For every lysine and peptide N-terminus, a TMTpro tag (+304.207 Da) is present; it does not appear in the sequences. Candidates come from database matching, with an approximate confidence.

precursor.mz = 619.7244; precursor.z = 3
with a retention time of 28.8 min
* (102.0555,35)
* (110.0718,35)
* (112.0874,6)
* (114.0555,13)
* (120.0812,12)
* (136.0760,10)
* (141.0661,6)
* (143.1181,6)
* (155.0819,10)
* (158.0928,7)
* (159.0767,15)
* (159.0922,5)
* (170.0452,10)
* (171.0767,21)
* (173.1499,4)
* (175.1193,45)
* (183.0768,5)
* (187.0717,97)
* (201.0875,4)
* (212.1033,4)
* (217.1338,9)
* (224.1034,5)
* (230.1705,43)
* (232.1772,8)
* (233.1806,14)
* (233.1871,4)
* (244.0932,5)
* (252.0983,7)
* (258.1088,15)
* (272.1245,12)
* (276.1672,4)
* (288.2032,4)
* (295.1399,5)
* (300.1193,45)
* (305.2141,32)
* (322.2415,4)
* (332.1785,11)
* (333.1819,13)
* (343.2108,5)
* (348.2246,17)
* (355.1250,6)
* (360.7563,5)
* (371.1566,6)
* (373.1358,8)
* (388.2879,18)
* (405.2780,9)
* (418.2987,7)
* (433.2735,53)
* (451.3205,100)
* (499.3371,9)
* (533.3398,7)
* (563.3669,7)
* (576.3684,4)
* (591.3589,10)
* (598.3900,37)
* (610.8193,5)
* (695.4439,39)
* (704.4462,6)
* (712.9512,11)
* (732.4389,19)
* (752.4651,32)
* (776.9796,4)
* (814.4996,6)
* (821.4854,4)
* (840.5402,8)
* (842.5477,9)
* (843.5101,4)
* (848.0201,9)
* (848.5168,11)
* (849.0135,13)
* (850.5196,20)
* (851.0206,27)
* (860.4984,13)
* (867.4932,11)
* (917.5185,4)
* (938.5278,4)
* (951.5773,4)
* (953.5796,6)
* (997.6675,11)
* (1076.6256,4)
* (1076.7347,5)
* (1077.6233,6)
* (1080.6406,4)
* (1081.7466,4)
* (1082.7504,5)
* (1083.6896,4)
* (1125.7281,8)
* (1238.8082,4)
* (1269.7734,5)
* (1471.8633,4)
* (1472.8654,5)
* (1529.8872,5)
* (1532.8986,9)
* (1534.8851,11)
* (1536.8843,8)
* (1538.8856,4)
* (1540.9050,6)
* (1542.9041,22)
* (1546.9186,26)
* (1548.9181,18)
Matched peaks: 451.3205 = y1 +K | 997.6675 = y4 +GGK | 499.3371 = y4^2 | 1125.7281 = y5 +Q | 563.3669 = y5^2 | 1238.8082 = y6 +I | 712.9512 = y7^2 +W | 433.2735 = b1 +Q | 732.4389 = b3 +WI | 860.4984 = b4 +Q | 917.5185 = b5 +G | 405.2780 = a1 | 591.3589 = a2 | 704.4462 = a3 | 159.0922 = immonium W | 305.2141 = intact tag
Putative peptide: QWIQGGKK (near certain)
Mods: only the fixed ones; Bonds covered: 6 of 7; Protein's organism: Mus musculus

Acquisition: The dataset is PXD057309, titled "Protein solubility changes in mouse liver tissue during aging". In terms of species, the sample is from Mus musculus. Sample conditions: run type: fraction series; material: liver; fraction: 15. Digestion of the proteins employed trypsin. The spectra come from Orbitrap Exploris 480, and fragmentation was by HCD.